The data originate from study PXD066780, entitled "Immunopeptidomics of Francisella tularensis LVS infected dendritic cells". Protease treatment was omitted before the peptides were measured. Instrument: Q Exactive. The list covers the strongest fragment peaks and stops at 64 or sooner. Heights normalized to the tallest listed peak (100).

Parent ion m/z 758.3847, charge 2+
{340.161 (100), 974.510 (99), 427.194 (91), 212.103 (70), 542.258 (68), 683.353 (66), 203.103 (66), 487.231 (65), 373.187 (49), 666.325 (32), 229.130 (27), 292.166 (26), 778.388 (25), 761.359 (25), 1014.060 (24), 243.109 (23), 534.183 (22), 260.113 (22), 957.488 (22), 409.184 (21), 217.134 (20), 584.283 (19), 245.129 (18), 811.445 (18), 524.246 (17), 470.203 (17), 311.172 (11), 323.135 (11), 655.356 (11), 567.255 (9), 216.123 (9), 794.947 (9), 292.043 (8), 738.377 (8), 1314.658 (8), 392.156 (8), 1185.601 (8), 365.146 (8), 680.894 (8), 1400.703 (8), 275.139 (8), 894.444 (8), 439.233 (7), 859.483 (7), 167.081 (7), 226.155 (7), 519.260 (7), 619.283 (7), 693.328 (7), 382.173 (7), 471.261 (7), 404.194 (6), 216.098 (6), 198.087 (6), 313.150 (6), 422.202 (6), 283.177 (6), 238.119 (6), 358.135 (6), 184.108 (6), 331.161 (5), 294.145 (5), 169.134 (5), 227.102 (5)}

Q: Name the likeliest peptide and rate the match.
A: {"YKPFQNPVPNQSP": "99%"}

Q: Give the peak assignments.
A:
int(QNP) 340.161
b8 974.510
y4-H2O 427.194
y5 542.258
int(PFQNPV) 683.353
y2 203.103
int(PFQN) 487.231
int(PFQ) 373.187
b2 292.166
b6 778.388
b6-NH3 761.359
b8-NH3 957.488
int(PFQNP) 584.283
y5-H2O 524.246
int(NPV) 311.172
y7 738.377
b10 1185.601
b12 1400.703
b2-NH3 275.139
int(QNPV) 439.233
b4-NH3 519.260
y3-H2O 313.150
y3 331.161